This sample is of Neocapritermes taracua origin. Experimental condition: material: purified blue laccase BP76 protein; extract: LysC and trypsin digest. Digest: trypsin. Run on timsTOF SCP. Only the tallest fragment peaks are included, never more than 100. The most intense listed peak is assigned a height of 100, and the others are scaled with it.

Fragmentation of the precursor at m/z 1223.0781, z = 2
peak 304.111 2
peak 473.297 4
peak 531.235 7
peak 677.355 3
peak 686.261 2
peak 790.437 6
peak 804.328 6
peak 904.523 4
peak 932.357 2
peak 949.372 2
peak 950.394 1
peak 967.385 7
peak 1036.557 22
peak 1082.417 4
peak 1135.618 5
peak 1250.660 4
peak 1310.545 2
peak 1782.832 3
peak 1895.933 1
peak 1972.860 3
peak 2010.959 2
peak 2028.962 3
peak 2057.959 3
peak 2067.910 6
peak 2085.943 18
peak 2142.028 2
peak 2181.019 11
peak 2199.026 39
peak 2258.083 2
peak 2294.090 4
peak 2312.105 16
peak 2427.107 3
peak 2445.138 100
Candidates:
- STDLNGDTYDLDVPDHTLLILD 99%
Modified residues: none
Formula: C106H165N25O41
Explained intensity: 92%
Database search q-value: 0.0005
Termini: one end was not made by the enzyme
What each peak is:
473.297  y_4+
1036.557  y_9+
1135.618  y_10+
1250.660  y_11+
2028.962  y_18+
2142.028  y_19+
304.111  b_3+
531.235  b_5+
804.328  b_8+
967.385  b_9+
1082.417  b_10+
1972.860  b_18+
2085.943  b_19+
2199.026  b_20+
2312.105  b_21+
2010.959  y_18-H2O+
686.261  b_7-NH3+
949.372  b_9-H2O+
2067.910  b_19-H2O+
2181.019  b_20-H2O+
2294.090  b_21-H2O+
2057.959  a_19+
2445.138  p+
677.355  int PDHTLL